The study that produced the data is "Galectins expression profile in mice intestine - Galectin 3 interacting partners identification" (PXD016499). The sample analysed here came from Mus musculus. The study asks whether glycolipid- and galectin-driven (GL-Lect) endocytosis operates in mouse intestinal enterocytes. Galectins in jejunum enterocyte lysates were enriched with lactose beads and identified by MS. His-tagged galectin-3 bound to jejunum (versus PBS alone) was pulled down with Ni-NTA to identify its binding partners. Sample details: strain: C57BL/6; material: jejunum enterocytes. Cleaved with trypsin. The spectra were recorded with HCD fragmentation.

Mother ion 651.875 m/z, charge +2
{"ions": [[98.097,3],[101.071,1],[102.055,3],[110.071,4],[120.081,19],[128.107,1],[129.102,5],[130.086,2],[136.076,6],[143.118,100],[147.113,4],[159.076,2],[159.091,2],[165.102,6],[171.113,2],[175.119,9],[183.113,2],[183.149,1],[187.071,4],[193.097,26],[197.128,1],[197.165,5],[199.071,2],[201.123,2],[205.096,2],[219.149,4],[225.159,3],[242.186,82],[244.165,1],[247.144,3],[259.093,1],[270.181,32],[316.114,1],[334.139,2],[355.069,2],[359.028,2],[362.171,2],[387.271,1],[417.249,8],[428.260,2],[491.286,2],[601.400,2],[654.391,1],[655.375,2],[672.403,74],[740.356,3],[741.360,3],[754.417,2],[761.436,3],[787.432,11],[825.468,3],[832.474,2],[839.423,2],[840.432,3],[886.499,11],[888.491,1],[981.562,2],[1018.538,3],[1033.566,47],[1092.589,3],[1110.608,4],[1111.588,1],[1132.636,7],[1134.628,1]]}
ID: (+57.02)-IVFVDPSLTVR [fairly confident, 90%]
Calculated monoisotopic mass: 1301.7343 Da
Cleavages seen: 6 of 10
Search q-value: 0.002
Protein: Anterior gradient protein 2 homolog (Agr2, O88312)
Taxon: Mus musculus
Identified fragments: 120.081 [imm(F)], 143.118 [a1], 171.113 [b1], 175.119 [y1], 183.113 [SL-H2O internal], 201.123 [SL internal], 219.149 [VF-CO internal], 242.186 [a2], 247.144 [VF internal], 270.181 [b2], 362.171 [FVD internal], 417.249 [b3], 654.391 [y6-H2O], 655.375 [y6-NH3], 672.403 [y6], 787.432 [y7], 886.499 [y8], 1033.566 [y9], 1132.636 [y10]